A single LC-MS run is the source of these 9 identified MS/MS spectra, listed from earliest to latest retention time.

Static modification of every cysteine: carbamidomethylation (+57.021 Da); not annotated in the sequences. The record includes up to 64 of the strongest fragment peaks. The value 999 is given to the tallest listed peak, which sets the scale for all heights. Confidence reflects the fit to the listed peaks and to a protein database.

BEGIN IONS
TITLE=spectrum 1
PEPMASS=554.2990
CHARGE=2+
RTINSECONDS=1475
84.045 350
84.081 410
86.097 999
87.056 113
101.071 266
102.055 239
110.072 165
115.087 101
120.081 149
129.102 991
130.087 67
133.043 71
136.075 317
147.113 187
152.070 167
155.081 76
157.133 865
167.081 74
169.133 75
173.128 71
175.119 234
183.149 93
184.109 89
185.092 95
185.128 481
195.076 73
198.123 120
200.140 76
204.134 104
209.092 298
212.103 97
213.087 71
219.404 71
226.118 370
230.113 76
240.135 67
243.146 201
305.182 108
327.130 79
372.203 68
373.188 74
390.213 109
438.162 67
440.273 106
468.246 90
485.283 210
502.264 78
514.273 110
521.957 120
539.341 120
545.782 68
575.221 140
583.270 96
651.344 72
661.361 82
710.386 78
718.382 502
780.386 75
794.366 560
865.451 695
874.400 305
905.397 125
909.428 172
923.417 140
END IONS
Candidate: NKFGTALSNR [90%]
Modifications: none
Theoretical neutral mass: 1106.5833 Da
Bond coverage: 4 of 9
Fragment annotation:
84.081	imm(K-NH3)
86.097	imm(L/I)
87.056	a(1)+
120.081	imm(F)
175.119	y(1)+
212.103	GTA-H2O internal
226.118	b(2)-NH3+
230.113	GTA internal
243.146	b(2)+
372.203	b(3)-H2O+
373.188	b(3)-NH3+
390.213	b(3)+
545.782	precursor-NH3++
661.361	y(6)+
718.382	y(7)+
865.451	y(8)+
Looks chimeric with: AIEPNDYTGK/2 at m/z 554.27, with y(1)+ 147.113, b(2)+ 185.128, y(2)+ 204.134, y(3)+ 305.182, y(4)+ 468.246, y(5)+ 583.270, y(7)+ 794.366

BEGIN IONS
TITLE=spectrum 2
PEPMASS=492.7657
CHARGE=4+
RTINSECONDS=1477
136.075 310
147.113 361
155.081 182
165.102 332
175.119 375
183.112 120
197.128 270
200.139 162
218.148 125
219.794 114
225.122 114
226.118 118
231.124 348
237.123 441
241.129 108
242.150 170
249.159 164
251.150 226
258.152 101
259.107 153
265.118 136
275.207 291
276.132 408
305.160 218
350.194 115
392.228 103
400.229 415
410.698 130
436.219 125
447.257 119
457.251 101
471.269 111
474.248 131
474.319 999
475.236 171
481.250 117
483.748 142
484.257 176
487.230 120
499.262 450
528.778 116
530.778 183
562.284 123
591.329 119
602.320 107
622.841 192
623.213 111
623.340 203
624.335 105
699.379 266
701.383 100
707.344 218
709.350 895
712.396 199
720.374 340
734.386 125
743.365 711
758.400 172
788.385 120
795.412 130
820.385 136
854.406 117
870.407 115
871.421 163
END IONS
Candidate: TRPGSPQALGGPHGPAPATAK [90%]
Modifications: none
Theoretical neutral mass: 1967.0337 Da
Bond coverage: 8 of 20
Fragment annotation:
147.113	y(1)+
200.139	y(2)-H2O+
218.148	y(2)+
241.129	b(2)-NH3+
258.152	b(2)+
471.269	a(5)+
474.248	b(10)-H2O++
481.250	b(5)-H2O+
499.262	b(5)+
530.778	y(12)++
622.841	y(14)++
623.340	y(14)++ iso1
707.344	b(7)-NH3+
712.396	y(8)+
795.412	b(8)+

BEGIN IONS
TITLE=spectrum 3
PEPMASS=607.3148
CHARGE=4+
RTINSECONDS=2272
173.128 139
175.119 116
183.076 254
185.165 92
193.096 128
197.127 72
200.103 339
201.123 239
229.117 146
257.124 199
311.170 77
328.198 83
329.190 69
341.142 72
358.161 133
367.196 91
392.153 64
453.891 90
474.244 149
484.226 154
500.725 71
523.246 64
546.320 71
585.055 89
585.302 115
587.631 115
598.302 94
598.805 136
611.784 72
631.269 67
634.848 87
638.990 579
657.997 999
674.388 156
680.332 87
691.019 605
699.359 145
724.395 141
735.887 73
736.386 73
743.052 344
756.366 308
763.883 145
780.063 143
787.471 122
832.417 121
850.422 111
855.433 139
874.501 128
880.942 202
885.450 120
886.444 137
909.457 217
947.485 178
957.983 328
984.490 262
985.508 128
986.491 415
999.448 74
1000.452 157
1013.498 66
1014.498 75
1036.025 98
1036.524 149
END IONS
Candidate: AQGVVGPGPHEEQRPYPQGLPGR [99%]
Modifications: none
Theoretical neutral mass: 2425.2251 Da
Bond coverage: 12 of 22
Fragment annotation:
175.119	y(1)+
183.076	b(2)-NH3+
200.103	b(2)+
257.124	b(3)+
311.170	VGPG internal
329.190	y(3)+
587.631	y(15)+++
634.848	y(11)++
638.990	y(17)+++
657.997	y(18)+++
691.019	y(19)+++
743.052	y(21)+++
763.883	y(13)++
832.417	y(14)++
880.942	y(15)++
909.457	y(16)++
957.983	y(17)++
986.491	y(18)++
1036.025	y(19)++
1036.524	y(19)++ iso1

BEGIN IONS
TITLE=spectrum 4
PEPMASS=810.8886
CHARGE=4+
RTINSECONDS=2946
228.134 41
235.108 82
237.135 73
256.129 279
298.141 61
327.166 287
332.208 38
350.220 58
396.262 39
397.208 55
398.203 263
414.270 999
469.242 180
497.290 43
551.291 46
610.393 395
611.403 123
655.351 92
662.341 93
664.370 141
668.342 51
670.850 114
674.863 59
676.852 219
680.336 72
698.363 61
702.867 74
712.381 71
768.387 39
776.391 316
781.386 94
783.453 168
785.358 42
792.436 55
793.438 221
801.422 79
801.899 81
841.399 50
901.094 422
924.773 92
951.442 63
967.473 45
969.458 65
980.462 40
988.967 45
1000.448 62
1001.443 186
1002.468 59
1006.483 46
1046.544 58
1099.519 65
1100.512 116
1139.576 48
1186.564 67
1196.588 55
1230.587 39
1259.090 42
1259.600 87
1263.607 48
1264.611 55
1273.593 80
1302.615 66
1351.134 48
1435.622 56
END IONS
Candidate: [Acetyl]-AAAAAAAPSGGGGGGEEERLEEKSEDQDLQGLK [90%]
Modifications: acetylation on the N-terminus
Theoretical neutral mass: 3239.5178 Da
Bond coverage: 8 of 32
Fragment annotation:
228.134	a(3)+
256.129	b(3)+
327.166	b(4)+
398.203	b(5)+
469.242	b(6)+
781.386	b(10)+
901.094	y(26)+++
924.773	y(27)+++
1230.587	y(23)++
1259.090	y(24)++
1259.600	y(24)++ iso1
1302.615	y(25)++
1351.134	y(26)++
1435.622	b(18)-H2O+

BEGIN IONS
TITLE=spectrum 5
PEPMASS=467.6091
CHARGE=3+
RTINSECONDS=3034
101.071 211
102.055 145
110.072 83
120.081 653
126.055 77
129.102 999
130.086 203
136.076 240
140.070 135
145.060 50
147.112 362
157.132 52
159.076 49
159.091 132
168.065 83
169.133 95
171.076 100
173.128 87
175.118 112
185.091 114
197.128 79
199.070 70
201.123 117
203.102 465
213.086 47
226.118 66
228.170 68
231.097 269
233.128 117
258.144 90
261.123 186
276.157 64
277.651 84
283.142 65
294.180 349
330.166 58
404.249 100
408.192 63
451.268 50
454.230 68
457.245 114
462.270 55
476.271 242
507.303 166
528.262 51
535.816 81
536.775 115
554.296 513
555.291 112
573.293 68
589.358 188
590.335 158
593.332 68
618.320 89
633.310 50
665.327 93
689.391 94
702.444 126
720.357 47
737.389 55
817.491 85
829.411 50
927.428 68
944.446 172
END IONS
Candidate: NKLQSQLLSIEK [90%]
Modifications: none
Theoretical neutral mass: 1399.8035 Da
Bond coverage: 5 of 11
Fragment annotation:
101.071	imm(Q)
102.055	imm(E)
129.102	y(1)-H2O+
130.086	y(1)-NH3+
147.112	y(1)+
226.118	b(2)-NH3+
258.144	y(2)-H2O+
276.157	y(2)+
277.651	b(5)-NH3++
476.271	y(4)+
554.296	b(5)-NH3+
589.358	y(5)+
702.444	y(6)+
Looks chimeric with: TEVKDFQPYFK/3 at m/z 467.91, with b(2)+ 231.097, y(2)+ 294.180, b(3)+ 330.166, y(3)+ 457.245, b(5)+ 573.293, b(6)+ 720.357

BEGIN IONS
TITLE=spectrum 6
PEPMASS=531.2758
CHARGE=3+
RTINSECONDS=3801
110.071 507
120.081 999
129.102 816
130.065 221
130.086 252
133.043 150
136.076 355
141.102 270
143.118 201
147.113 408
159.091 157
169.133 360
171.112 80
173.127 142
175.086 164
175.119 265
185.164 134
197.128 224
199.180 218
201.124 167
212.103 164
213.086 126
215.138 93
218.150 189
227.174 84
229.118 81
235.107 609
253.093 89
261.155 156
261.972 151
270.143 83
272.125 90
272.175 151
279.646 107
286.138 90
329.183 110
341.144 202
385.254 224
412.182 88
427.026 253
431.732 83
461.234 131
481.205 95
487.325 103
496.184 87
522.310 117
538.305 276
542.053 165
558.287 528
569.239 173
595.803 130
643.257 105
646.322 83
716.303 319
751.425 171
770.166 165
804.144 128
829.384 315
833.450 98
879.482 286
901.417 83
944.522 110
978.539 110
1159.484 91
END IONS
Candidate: VDGLLTCCSVLINK [90%]
Modifications: only the fixed ones
Theoretical neutral mass: 1590.8110 Da
Bond coverage: 5 of 13
Fragment annotation:
129.102	y(1)-H2O+
130.086	y(1)-NH3+
133.043	imm(C(cam))
147.113	y(1)+
261.155	y(2)+
272.125	b(3)+
487.325	y(4)+
595.803	y(10)-NH3++
833.450	y(7)+

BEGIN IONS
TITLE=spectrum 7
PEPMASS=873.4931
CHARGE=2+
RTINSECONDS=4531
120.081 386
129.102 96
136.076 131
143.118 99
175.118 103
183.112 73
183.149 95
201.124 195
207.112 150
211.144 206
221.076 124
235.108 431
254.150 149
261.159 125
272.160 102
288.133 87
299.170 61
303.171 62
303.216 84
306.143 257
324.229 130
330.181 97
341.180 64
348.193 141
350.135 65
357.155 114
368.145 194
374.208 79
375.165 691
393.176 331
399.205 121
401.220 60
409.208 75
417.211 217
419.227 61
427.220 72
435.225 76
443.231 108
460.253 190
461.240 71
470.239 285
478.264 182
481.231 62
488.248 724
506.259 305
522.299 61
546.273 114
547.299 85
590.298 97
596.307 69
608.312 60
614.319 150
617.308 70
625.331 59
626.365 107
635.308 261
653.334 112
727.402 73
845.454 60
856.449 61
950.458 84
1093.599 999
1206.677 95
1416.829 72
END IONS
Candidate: LSEPLLPAGLEPGSPLR [90%]
Modifications: none
Theoretical neutral mass: 1744.9723 Da
Bond coverage: 7 of 16
Fragment annotation:
175.118	y(1)+
183.112	b(2)-H2O+
201.124	b(2)+
409.208	b(4)-H2O+
427.220	b(4)+
522.299	b(5)-H2O+
547.299	y(11)++
626.365	y(6)+
1093.599	y(11)+
1206.677	y(12)+
1416.829	y(14)+

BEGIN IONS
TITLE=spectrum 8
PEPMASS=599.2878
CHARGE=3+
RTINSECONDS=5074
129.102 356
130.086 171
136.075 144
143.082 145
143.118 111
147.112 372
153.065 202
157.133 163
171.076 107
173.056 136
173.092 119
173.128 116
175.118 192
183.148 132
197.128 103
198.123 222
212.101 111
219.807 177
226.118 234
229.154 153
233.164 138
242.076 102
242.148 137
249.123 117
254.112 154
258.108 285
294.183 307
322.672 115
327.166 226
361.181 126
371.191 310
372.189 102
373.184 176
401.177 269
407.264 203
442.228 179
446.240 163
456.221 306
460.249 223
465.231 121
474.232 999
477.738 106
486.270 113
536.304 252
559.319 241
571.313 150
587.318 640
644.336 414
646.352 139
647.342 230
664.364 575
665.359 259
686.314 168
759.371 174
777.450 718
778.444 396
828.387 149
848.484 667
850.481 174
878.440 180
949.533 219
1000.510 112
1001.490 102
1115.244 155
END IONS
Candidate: AAEVGDDFLGDFVVGER [90%]
Modifications: none
Theoretical neutral mass: 1794.8424 Da
Bond coverage: 7 of 16
Fragment annotation:
143.082	b(2)+
175.118	y(1)+
254.112	b(3)-H2O+
361.181	y(3)+
371.191	b(4)+
460.249	y(4)+
559.319	y(5)+
878.440	y(8)+

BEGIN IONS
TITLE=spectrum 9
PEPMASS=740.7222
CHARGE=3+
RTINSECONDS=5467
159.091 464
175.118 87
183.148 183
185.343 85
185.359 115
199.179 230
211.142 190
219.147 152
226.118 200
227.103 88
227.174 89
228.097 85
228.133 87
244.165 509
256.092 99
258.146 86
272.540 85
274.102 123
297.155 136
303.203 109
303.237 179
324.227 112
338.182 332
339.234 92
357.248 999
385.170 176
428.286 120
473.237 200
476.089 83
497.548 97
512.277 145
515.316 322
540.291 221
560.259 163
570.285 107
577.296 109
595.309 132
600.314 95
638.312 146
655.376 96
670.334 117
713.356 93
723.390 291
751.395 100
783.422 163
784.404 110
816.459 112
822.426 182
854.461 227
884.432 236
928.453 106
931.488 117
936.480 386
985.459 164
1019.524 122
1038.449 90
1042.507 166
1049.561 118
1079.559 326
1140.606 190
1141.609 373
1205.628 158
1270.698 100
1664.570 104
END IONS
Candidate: ILDGGNPFLDVPQALSATTYK [90%]
Modifications: none
Theoretical neutral mass: 2219.1474 Da
Bond coverage: 8 of 20
Fragment annotation:
199.179	a(2)+
227.174	b(2)+
297.155	PQA internal
473.237	PFLD internal
512.277	y(4)+
540.291	y(10)++
570.285	b(6)+
670.334	y(6)+
783.422	y(7)+
854.461	y(8)+
931.488	y(18)-NH3++
1042.507	b(10)+
1079.559	y(10)+
1141.609	b(11)+

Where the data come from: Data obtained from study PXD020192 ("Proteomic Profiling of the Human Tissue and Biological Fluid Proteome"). Sample origin: Homo sapiens. Experimental condition: material: frontal cortex; clinical group: normal. The proteins had been digested by trypsin. Tandem mass spectra were obtained on Q Exactive HF by means of HCD fragmentation.